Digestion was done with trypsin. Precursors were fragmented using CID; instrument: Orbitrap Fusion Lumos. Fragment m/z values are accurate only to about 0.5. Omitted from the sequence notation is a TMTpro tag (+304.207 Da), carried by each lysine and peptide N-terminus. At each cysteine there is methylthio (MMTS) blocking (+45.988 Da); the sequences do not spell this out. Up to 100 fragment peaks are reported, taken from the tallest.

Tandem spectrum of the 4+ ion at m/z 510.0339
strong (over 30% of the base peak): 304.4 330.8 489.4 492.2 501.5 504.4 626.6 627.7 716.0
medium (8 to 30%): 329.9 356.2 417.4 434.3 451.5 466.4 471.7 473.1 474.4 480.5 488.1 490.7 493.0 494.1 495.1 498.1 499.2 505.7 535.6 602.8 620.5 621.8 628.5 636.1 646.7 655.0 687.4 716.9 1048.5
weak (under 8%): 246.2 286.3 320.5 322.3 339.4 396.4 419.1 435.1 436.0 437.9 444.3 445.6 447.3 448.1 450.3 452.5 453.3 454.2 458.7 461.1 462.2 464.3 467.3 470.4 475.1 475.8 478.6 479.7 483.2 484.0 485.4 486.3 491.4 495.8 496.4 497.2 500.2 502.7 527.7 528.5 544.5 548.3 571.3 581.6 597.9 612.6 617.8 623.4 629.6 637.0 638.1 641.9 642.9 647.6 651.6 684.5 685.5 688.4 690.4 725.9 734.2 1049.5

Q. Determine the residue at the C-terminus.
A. Arginine, i.e. R.

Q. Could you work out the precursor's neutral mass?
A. 2036.106 Da. Working: subtract the proton mass 1.00728 from the m/z, then multiply by 4.

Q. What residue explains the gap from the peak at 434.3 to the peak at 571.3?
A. The match is histidine (H): gap 137.0, residue mass 137.1.

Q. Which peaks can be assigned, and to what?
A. 304.4 (y(2) 2+ +KR); 417.4 (y(4) 2+ +PE); 655.0 (y(8) 2+); 535.6 (y(11) 3+ +HSA); 434.3 (b(1) +E); 571.3 (b(2) +H); 329.9 (b(3) 2+ +S); 1048.5 (b(7)); 602.8 (b(8) 2+ +R); 716.0 (b(10) 2+ +PE); 621.8 (b(11) 3+ +K); 505.7 (parent-H2O 4+); 1049.5 (b(7) 13C)

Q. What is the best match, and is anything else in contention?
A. EHSAFGDRPEKR (secure, 99%)

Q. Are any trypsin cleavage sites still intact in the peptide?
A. 1: after K11.

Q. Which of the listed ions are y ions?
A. y2, y4, y8 and y11.

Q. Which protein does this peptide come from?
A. Protein transport protein Sec16A (SEC16A, O15027), residues 1303 to 1314.